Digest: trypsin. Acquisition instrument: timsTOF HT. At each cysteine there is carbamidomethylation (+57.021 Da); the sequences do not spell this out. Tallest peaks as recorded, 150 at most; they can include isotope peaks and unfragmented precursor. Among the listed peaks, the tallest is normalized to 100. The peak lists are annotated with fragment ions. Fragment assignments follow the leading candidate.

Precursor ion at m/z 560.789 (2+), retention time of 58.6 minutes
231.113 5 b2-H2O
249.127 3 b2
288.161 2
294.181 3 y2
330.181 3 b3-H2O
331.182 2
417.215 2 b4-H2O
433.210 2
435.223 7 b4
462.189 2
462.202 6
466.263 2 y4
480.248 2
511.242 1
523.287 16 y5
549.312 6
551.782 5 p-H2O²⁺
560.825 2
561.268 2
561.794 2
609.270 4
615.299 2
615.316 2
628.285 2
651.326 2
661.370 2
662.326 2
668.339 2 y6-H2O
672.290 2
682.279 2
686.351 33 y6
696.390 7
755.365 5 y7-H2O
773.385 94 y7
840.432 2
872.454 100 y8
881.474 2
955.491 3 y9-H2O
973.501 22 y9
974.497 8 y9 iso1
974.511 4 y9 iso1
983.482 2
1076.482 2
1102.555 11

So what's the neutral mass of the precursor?
With 1.00728 as the proton mass, (m/z − 1.00728) × 2 = 1119.563 Da.

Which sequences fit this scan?
FTVSYGTAFK, almost certain, 99%